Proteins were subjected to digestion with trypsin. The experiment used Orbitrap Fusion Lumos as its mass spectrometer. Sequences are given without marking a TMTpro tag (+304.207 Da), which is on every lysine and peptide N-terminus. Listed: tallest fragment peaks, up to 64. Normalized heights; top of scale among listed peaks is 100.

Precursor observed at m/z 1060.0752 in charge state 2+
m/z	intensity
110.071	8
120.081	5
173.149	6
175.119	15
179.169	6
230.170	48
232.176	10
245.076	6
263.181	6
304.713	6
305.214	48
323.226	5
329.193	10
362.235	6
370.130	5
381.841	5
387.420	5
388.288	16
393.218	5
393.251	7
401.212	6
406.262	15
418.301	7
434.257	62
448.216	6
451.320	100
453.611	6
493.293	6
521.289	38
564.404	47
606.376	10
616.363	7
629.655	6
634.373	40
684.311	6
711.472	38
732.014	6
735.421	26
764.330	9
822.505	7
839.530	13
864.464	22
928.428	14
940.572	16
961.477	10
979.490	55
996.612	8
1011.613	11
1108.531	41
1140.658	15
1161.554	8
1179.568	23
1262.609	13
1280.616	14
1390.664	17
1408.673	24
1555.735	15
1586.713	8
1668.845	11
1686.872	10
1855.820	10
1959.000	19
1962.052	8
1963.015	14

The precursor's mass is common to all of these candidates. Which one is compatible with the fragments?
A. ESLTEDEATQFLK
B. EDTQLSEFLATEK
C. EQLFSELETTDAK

Choose A, ESLTEDEATQFLK. Matched b and y ions: 18 for A, 4 for B and 3 for C.

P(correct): 99%
Interpreted peaks:
ion	m/z
immonium F	120.081
int(ED)	245.076
tag ion	305.214
a1+	406.262
b1+	434.257
int(ATQF)	448.216
y1+	451.320
a2+	493.293
b2+	521.289
y2+	564.404
a3+	606.376
b3-H2O+	616.363
b3+	634.373
y3+	711.472
b4+	735.421
y4-NH3+	822.505
y4+	839.530
b5+	864.464
y5+	940.572
b6-H2O+	961.477
b6+	979.490
y6+	1011.613
b7+	1108.531
y7+	1140.658
b8-H2O+	1161.554
b8+	1179.568
b9-H2O+	1262.609
b9+	1280.616
b10-H2O+	1390.664
b10+	1408.673
b11+	1555.735